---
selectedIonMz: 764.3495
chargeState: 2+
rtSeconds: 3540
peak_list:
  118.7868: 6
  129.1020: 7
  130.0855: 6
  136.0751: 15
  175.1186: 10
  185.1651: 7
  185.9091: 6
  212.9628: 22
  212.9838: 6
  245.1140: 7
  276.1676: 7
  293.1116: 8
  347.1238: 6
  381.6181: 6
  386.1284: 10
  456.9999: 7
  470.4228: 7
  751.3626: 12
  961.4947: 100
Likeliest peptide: SSDGGYPLNMMVTR (strong, 90%)
Mods: none
Formula: C63H102N18O22S2
Intensity explained: 62%
Backbone bonds with an ion: 5 of 13
Residues the ladder does not order: S1-G4, G5-Y6, P7-L8, N9-V12
Fragment ions: immonium Y (136.0751); y1+ (175.1186); y2+ (276.1676); b4+ (347.1238); b5-H2O+ (386.1284); y6+ (751.3626); y8+ (961.4947)

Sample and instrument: Species of origin: Bos taurus. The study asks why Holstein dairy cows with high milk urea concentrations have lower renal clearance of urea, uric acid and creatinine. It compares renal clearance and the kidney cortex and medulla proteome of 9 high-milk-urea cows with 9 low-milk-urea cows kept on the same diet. Sample conditions: strain: German Holstein; material: kidney cortex and medulla; medium: total mixed ration, 15% crude protein. Protein cleavage by trypsin. Instrument = Q Exactive HF.